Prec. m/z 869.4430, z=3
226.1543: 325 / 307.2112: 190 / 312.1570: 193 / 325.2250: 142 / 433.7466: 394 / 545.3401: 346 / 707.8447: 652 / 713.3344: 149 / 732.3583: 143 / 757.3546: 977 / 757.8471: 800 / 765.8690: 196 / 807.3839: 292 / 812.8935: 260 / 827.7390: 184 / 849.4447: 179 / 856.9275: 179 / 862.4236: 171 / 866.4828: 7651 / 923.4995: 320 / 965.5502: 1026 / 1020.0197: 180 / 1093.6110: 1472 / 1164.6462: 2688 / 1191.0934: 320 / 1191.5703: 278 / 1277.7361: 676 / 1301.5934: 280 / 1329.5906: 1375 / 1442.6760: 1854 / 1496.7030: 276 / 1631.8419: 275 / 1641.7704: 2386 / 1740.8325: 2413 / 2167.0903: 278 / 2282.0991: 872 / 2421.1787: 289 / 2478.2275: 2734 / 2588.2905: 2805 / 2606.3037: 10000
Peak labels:
mz,ion
545.3401,y5
866.4828,y8 +PSH
433.7466,y8^2+
965.5502,y9 +V
1093.6110,y10 +Q
1164.6462,y11 +A
1277.7361,y12 +L
1631.8419,y14 +C[Carbamidomethyl]H[Carbamidomethyl]
2167.0903,y18
2282.0991,y19 +D
1191.0934,y20^2+ +V
2478.2275,y21 +P
226.1543,b2 +KP
325.2250,b3 +V
732.3583,b6 +DEY
1329.5906,b10
1442.6760,b11 +L
757.3546,b12^2+ +A
1641.7704,b13 +Q
1740.8325,b14 +V
307.2112,b3-H2O
713.3344,b11-NH3^2+
1496.7030,b12-NH3
1301.5934,a10
2606.3037,parent
312.1570,PVD internal
Candidate sequences:
  KPVDEYKDC[Carbamidomethyl]H[Carbamidomethyl]LAQVPSHTVVAR 65%
  KPVDEYK[Carbamidomethyl]DC[Carbamidomethyl]HLAQVPSHTVVAR 5%
Same sequence; the site is what is uncertain.
Neutral mass: 2605.307 Da

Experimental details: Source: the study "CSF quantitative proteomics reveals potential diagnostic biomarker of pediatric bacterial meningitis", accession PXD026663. Organism: Homo sapiens. Recorded for this sample: material: cerebrospinal fluid. The proteins underwent trypsin digestion. Spectra from Q Exactive. Charge deconvolution was applied to those fragments whose charge was readable.